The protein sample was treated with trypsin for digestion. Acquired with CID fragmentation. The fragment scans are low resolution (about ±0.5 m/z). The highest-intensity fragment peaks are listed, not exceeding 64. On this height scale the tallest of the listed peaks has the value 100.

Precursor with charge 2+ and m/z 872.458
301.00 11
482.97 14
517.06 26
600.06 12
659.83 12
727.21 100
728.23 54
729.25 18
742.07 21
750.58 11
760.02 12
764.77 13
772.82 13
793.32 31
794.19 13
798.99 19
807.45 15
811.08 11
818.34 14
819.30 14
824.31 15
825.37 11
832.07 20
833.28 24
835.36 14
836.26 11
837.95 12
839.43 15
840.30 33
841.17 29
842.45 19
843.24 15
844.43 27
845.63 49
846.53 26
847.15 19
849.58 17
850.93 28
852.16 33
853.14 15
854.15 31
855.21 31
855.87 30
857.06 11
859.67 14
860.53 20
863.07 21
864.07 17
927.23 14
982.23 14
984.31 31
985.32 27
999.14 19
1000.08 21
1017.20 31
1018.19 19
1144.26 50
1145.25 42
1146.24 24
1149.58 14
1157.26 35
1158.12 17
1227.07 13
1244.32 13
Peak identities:
a4+: 301.00
b6-H2O+: 482.97
y5+: 517.06
b7+: 600.06
y7+: 727.21
y7+ iso1: 728.23
b8-H2O+: 742.07
b8+: 760.02
y15++: 764.77
y16++: 793.32
y8+: 840.30
y9+: 927.23
y10+: 984.31
b11-H2O+: 999.14
b11+: 1017.20
b11+ iso1: 1018.19
y11+: 1144.26
y11+ iso1: 1145.25
ID: TGGLGDVC(+57.02)GSLPISLAAR [highly likely, 90%]
PTMs: carbamidomethylation on C8 | Monoisotopic mass: 1742.8985 Da | Intensity explained: 37% | Cleavages seen: 8 of 17 | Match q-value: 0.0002 | Observed mass: 1742.901 Da